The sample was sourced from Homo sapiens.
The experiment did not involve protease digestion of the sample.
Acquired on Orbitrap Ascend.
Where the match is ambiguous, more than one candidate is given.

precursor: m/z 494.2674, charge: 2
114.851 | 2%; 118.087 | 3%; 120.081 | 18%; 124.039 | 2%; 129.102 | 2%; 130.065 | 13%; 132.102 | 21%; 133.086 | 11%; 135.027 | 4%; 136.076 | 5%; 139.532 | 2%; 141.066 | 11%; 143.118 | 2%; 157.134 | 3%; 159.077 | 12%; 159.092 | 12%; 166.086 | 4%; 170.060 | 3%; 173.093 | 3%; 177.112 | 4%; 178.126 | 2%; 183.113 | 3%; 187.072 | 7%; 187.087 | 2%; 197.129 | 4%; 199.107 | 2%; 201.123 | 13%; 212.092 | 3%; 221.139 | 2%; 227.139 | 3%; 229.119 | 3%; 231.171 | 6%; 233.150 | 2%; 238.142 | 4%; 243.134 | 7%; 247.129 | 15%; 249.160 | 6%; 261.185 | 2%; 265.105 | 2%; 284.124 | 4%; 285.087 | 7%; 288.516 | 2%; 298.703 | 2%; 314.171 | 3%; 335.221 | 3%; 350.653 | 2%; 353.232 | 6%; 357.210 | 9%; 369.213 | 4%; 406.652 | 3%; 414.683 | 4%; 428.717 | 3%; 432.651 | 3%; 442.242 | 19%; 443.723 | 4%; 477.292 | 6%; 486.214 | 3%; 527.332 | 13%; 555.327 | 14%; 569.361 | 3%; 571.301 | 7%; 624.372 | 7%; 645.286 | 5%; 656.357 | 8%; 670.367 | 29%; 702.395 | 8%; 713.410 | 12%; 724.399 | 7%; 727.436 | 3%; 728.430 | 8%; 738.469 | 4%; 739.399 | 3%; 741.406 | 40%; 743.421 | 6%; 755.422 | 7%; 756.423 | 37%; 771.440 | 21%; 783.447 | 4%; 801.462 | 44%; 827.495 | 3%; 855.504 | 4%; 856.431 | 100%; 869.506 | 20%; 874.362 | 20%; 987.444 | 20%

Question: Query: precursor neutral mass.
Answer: Taking the proton mass 1.00728 off the m/z and then multiplying by 2 gives 986.520 Da.

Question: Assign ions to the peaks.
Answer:
132.102  y1 +L
247.129  y2 +D
702.395  y5 +RIW
801.462  y6 +V
187.072  b2 +GE
442.242  b4 +VR
555.327  b5 +I
741.406  b6 +W
856.431  b7 +D
428.717  b7++
229.119  y2-H2O
783.447  y6-H2O
159.077  a2
527.332  a5
713.410  a6
571.301  internal RIWD
159.092  imm(W)

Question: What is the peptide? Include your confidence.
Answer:
1. GEVRIWDL [secure]